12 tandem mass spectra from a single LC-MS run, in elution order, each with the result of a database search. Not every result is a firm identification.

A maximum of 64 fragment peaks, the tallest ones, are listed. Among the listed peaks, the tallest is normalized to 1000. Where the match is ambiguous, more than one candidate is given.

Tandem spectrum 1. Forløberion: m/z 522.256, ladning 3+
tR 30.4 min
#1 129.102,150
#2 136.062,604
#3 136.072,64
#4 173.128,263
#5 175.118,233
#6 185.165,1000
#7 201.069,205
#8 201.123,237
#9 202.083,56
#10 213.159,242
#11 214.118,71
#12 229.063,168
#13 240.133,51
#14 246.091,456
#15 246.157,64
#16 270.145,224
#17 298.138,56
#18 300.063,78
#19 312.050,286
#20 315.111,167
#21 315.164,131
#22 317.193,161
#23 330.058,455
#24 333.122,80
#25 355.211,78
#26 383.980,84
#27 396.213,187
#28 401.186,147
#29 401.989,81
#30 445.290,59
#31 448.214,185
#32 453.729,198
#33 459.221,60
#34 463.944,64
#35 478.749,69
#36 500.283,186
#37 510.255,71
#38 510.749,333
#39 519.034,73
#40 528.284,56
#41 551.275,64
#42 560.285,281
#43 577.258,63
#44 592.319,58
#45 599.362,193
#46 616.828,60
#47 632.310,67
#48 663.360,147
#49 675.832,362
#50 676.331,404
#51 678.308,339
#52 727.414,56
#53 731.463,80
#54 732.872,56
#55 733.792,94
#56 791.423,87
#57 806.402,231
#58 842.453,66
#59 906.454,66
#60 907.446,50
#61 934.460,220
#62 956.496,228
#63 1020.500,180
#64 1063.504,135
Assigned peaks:
- 246.091: b2
- 510.749: y9++
- 560.285: y10++
- 175.118: y1
- 956.496: y9-CH4SO
- 453.729: y8++
- 599.362: y6-CH4SO
- 396.213: y7++
- 1020.500: y9
- 229.063: b2-NH3
- 315.111: b3-H2O
- 317.193: y3
- 663.360: y6
- 315.164: int. NSL
- 791.423: y7
- 333.122: b3
- 478.749: y9-CH4SO++
- 906.454: y8
- 842.453: y8-CH4SO
- 246.157: y2
- 616.828: y11++
- 445.290: y4
- 592.319: y5
- 528.284: y10-CH4SO++
Peptide: MNSLVNN[Deamidated]QAM[Oxidation]KAAR
Match confidence: 0.98
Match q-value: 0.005

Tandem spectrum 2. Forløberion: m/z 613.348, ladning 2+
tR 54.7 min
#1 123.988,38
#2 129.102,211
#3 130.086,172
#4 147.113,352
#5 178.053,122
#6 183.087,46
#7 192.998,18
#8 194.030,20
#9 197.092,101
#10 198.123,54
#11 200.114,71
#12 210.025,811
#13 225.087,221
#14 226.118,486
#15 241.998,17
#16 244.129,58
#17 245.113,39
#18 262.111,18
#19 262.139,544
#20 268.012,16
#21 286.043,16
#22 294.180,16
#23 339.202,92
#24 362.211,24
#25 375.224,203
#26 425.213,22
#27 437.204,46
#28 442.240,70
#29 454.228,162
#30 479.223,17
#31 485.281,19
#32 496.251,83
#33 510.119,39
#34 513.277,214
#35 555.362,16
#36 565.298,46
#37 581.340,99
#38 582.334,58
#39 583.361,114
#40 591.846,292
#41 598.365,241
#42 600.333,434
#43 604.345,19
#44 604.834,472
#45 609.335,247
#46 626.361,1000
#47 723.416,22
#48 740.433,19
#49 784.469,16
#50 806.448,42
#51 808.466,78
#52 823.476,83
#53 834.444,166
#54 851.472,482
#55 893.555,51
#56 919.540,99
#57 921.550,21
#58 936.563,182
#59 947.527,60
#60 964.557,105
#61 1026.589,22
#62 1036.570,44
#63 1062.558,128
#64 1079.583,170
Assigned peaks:
- 626.361: b5
- 262.139: y2
- 226.118: int. PQ
- 851.472: b7
- 604.834: precursor-NH3++
- 600.333: y5
- 147.113: y1
- 609.335: b5-NH3
- 598.365: a5
- 513.277: b4
- 129.102: y1-H2O
- 375.224: y3
- 936.563: a8
- 130.086: y1-NH3
- 1079.583: b9
- 834.444: b7-NH3
- 454.228: int. PQID
- 1062.558: b9-NH3
- 964.557: b8
- 339.202: int. IPQ
- 496.251: b4-NH3
- 823.476: a7
- 200.114: b1
- 442.240: b3
- 947.527: b8-NH3
- 244.129: y2-H2O
- 198.123: int. PQ-CO
- 245.113: y2-NH3
- 362.211: b6++
- 1026.589: y9
- 425.213: b3-NH3
- 723.416: b6
- 485.281: a4
- 604.345: precursor-H2O++
Peptide: [Carbamyl]-RIEAIPQIDK
Match confidence: 0.85
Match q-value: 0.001

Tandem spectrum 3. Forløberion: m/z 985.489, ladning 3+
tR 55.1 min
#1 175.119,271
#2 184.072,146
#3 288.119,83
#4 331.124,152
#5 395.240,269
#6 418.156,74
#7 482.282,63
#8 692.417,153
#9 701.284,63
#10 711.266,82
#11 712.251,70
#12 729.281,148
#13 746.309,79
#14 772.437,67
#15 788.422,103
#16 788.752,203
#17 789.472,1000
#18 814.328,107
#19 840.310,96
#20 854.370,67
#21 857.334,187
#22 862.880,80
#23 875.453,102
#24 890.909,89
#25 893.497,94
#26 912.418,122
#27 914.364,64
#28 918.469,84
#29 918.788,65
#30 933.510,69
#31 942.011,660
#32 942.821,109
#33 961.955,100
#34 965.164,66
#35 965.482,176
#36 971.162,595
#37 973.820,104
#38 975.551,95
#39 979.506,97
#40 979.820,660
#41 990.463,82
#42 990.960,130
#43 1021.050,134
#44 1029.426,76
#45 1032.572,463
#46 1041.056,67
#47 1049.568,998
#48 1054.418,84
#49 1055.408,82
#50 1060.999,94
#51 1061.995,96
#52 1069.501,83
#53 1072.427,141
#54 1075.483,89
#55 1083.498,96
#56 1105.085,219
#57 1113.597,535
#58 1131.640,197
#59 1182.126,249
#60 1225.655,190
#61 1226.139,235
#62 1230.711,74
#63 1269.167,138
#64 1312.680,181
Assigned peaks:
- 789.472: y7
- 1049.568: y20++
- 979.820: precursor-NH3+++
- 1113.597: y21++
- 1032.572: y9
- 175.119: y1
- 395.240: y7++
- 1182.126: y22++
- 1105.085: y21-NH3++
- 1131.640: y10
- 1225.655: y23++
- 857.334: b8
- 1312.680: y25++
- 692.417: y6
- 331.124: b3
- 729.281: b7
- 184.072: b2-H2O
- 1072.427: b11
- 1269.167: y24++
- 1021.050: y19++
- 990.960: b20++ iso1
- 912.418: b18++
- 875.453: y25+++
- 961.955: b19++
- 840.310: b8-NH3
- 1083.498: b21++
- 975.551: y8
- 893.497: y16++
- 1054.418: b11-H2O
- 918.469: y26+++
- 288.119: int. AES
- 1055.408: b11-NH3
- 990.463: b20++
- 711.266: b7-H2O
- 862.880: b17++
- 1230.711: y11
- 418.156: b4
- 933.510: y17-NH3++
- 1041.056: y20-NH3++
- 854.370: b17-NH3++
- 772.437: y7-NH3
- 914.364: b9
- 482.282: y4
- 701.284: a7
Peptide: [Carbamyl]-SAESSSHQGASPPRSSQVVGWPPIGLHR
Match confidence: 0.85
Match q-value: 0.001

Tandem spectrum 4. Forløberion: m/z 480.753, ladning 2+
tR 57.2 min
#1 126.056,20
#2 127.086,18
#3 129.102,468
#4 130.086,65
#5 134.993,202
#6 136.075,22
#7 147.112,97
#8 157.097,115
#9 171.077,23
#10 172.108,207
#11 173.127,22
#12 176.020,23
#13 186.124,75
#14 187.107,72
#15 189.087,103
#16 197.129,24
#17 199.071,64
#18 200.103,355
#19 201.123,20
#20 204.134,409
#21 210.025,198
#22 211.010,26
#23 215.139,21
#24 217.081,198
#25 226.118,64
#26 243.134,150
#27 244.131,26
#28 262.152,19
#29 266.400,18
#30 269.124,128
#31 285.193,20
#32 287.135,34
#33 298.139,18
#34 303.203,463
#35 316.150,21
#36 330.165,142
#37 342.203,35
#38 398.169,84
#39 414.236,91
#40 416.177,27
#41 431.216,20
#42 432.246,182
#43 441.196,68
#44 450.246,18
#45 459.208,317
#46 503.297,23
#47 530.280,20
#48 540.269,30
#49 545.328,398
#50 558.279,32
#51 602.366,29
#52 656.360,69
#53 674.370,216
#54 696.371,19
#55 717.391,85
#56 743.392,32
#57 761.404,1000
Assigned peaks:
- 761.404: y7
- 129.102: y1-H2O
- 303.203: y3
- 204.134: y2
- 545.328: y5
- 200.103: b2
- 459.208: int. SELE
- 674.370: y6
- 172.108: a2
- 217.081: int. SE
- 432.246: y4
- 243.134: int. EL
- 330.165: int. SEL
- 269.124: b3-H2O
- 157.097: int. VG
- 189.087: int. SE-CO
- 147.112: y1
- 414.236: y4-H2O
- 398.169: b4-H2O
- 186.124: y2-H2O
- 187.107: y2-NH3
- 656.360: y6-H2O
- 130.086: y1-NH3
- 199.071: int. SE-H2O
- 342.203: int. LEV
- 287.135: b3
- 743.392: y7-H2O
- 416.177: b4
- 215.139: int. EL-CO
- 316.150: int. VSE
- 285.193: y3-H2O
- 298.139: int. VSE-H2O
Peptide: [Carbamyl]-GVSELEVGK
Match confidence: 0.90
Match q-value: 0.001

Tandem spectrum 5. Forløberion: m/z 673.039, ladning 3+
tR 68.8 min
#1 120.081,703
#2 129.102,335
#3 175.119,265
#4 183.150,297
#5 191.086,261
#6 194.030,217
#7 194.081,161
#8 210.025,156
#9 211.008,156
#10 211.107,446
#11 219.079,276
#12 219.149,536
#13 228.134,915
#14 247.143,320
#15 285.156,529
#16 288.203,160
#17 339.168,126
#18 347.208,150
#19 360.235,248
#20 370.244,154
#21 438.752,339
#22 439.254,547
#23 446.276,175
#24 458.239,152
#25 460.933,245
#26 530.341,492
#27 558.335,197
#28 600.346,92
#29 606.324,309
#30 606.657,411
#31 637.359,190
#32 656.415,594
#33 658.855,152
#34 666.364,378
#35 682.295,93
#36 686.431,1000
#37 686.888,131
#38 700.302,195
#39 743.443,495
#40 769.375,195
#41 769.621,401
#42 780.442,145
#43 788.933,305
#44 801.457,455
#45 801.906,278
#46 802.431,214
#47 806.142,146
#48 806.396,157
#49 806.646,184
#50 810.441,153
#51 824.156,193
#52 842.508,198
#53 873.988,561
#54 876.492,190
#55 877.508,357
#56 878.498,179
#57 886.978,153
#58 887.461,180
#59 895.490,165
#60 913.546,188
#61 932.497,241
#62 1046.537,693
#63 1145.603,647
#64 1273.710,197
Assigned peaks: -
Peptide: no reliable match

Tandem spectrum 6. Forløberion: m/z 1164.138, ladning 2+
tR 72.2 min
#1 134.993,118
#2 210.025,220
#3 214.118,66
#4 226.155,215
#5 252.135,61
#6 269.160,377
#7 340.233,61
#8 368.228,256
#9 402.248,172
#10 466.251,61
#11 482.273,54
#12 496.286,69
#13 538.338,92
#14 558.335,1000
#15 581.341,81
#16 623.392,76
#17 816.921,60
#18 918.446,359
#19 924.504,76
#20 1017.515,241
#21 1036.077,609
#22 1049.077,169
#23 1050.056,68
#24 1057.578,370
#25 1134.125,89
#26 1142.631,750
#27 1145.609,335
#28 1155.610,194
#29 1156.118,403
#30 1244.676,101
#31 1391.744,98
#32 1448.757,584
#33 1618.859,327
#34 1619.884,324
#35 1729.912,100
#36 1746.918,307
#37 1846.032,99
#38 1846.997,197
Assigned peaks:
- 558.335: y6
- 1448.757: y14
- 1156.118: precursor-NH3++ iso1
- 269.160: int. PK[Carbamyl]
- 1057.578: y20++
- 918.446: y9
- 1145.609: y11
- 1618.859: y16
- 1746.918: y17
- 368.228: int. PK[Carbamyl]V
- 1017.515: y10
- 1155.610: precursor-NH3++
- 402.248: y4
- 1049.077: y20-NH3++
- 1244.676: y12
- 1729.912: y17-NH3
- 1391.744: y13
- 581.341: b5
- 496.286: int. PK[Carbamyl]VQ
- 214.118: b2
- 482.273: b4
Peptide: VNPK[Carbamyl]VQGLGFVKVNMDGVGIGR
Match confidence: 0.80
Lower-ranked matches: [Carbamyl]-VNPKVQGLGFVKVNMDGVGIGR (confidence 0.10)

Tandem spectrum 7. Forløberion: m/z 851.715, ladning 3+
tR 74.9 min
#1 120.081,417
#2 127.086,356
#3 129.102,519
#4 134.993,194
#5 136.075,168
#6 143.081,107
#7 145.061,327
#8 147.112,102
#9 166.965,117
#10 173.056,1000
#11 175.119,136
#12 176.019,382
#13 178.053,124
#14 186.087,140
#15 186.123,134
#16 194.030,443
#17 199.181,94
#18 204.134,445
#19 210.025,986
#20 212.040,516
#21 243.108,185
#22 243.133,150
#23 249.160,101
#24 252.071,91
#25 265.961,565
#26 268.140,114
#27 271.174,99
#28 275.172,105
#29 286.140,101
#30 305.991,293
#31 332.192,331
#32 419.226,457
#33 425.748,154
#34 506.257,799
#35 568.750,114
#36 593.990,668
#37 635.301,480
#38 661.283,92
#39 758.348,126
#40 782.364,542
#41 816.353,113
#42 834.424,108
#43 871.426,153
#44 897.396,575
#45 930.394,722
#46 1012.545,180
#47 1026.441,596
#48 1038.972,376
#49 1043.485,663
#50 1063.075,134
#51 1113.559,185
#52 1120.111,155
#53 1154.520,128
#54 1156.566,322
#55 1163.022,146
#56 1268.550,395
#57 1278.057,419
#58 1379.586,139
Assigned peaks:
- 173.056: b1
- 506.257: y6
- 930.394: b7
- 1043.485: b8
- 1026.441: y10
- 897.396: y9
- 782.364: y8
- 129.102: y1-H2O
- 635.301: y7
- 419.226: y5
- 204.134: y2
- 120.081: immonium F
- 1268.550: y13
- 332.192: y4
- 145.061: a1
- 1156.566: b9
- 243.108: int. GGQ
- 136.075: immonium Y
- 243.133: int. IE
- 186.087: int. GQ
- 1379.586: y14-H2O
- 186.123: y2-H2O
- 568.750: y11-H2O++
- 816.353: b6
- 275.172: y3
- 147.112: y1
- 286.140: b2
- 661.283: b5-H2O
Peptide: [Carbamyl]-EIETYHNLLEGGQEDFESSGAGK
Match confidence: 0.85
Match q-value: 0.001

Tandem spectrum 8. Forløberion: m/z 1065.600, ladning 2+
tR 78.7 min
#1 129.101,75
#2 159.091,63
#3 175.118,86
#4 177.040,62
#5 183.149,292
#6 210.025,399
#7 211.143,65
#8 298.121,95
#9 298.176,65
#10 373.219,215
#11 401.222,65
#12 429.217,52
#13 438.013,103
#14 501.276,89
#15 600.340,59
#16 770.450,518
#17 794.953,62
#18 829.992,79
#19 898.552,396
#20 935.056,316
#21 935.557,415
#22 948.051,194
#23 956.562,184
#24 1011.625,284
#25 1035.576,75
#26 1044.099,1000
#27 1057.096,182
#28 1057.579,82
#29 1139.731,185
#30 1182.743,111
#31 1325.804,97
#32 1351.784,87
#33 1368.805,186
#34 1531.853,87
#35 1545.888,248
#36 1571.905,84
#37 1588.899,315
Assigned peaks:
- 770.450: y7
- 898.552: y8
- 1588.899: y13
- 183.149: int. PI-CO
- 1011.625: y9
- 373.219: y3
- 948.051: y16-NH3++
- 1368.805: y11
- 956.562: y16++
- 1057.096: precursor-NH3++
- 1182.743: y10
- 298.121: b3-H2O
- 501.276: y4
- 1531.853: y12
- 1351.784: y11-NH3
- 175.118: y1
- 211.143: int. PI
- 298.176: int. SPI
- 401.222: a4
- 159.091: immonium W
- 794.953: y13++
- 600.340: y5
- 429.217: b4
Peptide: MSPILGYWK[Carbamyl]IKGLVQPTR
Match confidence: 0.85
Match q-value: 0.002

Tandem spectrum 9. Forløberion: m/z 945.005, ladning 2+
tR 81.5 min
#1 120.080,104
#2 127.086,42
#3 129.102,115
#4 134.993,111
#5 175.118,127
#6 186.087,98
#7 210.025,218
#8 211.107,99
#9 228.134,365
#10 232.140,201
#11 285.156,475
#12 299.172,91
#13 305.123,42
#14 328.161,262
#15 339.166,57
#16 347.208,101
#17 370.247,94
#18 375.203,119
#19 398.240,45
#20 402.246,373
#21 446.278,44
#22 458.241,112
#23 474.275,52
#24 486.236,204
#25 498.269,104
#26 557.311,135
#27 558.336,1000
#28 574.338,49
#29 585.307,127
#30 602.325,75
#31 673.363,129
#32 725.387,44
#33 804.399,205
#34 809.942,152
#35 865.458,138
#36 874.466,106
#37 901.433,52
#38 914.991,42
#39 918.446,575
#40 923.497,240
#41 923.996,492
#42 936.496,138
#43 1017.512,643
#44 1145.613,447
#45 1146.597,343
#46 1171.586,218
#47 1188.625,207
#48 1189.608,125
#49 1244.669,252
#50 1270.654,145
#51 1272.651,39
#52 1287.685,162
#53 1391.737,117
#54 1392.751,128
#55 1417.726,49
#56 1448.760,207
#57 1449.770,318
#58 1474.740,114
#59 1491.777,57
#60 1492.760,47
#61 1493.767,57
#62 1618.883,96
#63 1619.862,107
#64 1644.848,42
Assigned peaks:
- 558.336: y6
- 1017.512: y10
- 918.446: y9
- 285.156: b3
- 402.246: y4
- 228.134: b2
- 1171.586: y11-NH3
- 1188.625: y11
- 804.399: y8
- 232.140: y2
- 1287.685: y12
- 1270.654: y12-NH3
- 936.496: precursor-NH3++
- 673.363: y7
- 175.118: y1
- 585.307: b6-NH3
- 375.203: int. GLGF
- 1474.740: y14-NH3
- 120.080: immonium F
- 211.107: b2-NH3
- 186.087: int. QG
- 370.247: a4
- 299.172: int. QGL
- 602.325: b6
- 1491.777: y14
- 574.338: a6
- 1417.726: y13-NH3
- 398.240: b4
- 1644.848: y16-NH3
Peptide: VQGLGFVK[Carbamyl]VNMDGVGIGR
Match confidence: 0.90

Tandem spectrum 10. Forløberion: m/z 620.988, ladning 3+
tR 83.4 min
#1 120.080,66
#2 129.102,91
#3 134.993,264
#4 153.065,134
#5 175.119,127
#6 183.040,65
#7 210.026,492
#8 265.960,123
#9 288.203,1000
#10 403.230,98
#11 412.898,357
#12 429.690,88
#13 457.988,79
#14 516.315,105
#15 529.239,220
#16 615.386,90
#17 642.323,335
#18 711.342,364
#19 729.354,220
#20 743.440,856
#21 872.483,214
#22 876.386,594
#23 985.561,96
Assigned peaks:
- 288.203: y2
- 743.440: y7
- 876.386: b7
- 711.342: b6-H2O
- 642.323: b5
- 529.239: b4
- 729.354: b6
- 872.483: y8
- 175.119: y1
- 516.315: y4
- 403.230: y3
- 985.561: y9
- 615.386: y5
- 429.690: b7-H2O++
Peptide: [Carbamyl]-ERAEISM[Oxidation]LEGAVLDIR
Match confidence: 0.85
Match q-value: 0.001

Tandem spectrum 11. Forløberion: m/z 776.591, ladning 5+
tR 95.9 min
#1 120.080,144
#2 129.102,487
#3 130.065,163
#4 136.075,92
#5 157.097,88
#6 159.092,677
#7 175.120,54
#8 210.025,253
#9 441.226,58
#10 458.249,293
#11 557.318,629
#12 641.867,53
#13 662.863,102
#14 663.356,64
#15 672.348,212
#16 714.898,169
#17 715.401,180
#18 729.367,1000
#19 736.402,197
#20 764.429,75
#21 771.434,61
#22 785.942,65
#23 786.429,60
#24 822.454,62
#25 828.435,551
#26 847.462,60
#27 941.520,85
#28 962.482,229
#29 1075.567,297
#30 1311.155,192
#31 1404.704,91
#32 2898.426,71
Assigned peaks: -
Peptide: unknown

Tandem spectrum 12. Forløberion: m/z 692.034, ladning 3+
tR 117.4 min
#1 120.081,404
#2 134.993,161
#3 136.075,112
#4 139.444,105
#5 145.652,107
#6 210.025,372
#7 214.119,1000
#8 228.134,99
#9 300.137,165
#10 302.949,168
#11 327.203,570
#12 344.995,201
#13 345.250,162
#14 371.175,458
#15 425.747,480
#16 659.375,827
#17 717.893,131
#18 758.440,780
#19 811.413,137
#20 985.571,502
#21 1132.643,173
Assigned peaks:
- 214.119: b2
- 659.375: y6
- 758.440: y7
- 327.203: b3
- 985.571: y10
- 371.175: int. PMAA
- 120.081: immonium F
- 1132.643: y11
- 300.137: int. PMA
- 345.250: y3
- 811.413: b8
- 228.134: int. LN
Peptide: [Carbamyl]-AVLNPMAAMFGGIVGQEVVK
Match confidence: 0.40

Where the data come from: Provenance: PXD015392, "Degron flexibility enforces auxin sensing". The sample material stems from Arabidopsis thaliana. Enzyme used for proteolysis: trypsin. Recorded on Q Exactive Plus.